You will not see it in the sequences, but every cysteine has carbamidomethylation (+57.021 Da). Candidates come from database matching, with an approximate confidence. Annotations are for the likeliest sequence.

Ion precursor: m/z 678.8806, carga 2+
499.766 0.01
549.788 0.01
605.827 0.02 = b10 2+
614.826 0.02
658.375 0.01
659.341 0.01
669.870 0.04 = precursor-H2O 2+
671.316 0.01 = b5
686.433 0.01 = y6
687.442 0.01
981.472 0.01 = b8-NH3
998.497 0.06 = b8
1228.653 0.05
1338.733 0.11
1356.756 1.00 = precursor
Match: RRENDLVDVIK 90%
Precursor error: -4.0 ppm | Intensity explained: 83% | Bonds covered: 3 of 10 | Protein: TonB-dependent receptor (CCNA_00451, A0A0H3C3S0) | Residues: 64-74 | Taxon: Caulobacter vibrioides

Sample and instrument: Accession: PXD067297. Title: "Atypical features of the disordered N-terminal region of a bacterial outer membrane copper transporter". Sample origin: Caulobacter vibrioides NA1000. The digest was prepared with trypsin. Mass spectrometer used: timsTOF Pro.